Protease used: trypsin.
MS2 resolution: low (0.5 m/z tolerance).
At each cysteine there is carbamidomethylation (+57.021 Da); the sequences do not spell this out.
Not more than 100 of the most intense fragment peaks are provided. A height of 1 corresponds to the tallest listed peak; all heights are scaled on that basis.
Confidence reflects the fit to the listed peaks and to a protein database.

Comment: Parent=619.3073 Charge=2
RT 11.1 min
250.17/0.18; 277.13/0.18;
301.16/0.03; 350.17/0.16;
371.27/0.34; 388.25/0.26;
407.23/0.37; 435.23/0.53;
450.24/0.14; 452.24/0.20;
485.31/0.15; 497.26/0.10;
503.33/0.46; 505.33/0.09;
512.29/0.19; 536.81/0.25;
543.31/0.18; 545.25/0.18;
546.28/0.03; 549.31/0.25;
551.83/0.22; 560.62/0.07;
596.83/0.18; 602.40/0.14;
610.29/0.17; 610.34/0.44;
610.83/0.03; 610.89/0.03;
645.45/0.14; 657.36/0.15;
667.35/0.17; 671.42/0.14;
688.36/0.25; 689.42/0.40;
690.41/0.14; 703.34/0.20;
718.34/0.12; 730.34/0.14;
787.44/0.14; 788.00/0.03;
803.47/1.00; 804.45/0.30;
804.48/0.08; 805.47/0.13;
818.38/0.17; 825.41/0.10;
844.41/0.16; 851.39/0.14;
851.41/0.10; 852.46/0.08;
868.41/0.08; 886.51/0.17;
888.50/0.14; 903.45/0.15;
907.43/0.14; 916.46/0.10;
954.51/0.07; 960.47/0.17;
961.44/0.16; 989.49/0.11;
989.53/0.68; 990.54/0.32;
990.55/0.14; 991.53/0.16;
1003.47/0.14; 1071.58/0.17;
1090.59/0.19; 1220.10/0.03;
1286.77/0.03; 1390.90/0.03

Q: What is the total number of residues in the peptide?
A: 11 residues.

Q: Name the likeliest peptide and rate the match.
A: FTGENSVDQIK
Confidence: confident
Next best: none

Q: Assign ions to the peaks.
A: y3 = 388.25, y4 = 503.33, y5 = 602.40, y6 = 689.42, y7 = 803.47, y9 = 989.53, y10 = 1090.59, b4 = 435.23, b5 = 549.31, y3-NH3 = 371.27, y4-H2O = 485.31, y6-H2O = 671.42, b7-NH3 = 718.34, b9-H2O = 960.47, a4 = 407.23, precursor-H2O 2+ = 610.34, y6 iso1 = 690.41, y7 iso1 = 804.45, y9 iso1 = 990.54

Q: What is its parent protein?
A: Triosephosphate isomerase (TPI1, P00942), residues 74 to 84.

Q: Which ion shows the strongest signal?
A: Identity of m/z 803.47: y7 - the last 7 residues (NSVDQIK), charge 1+.

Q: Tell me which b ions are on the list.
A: b4 and b5.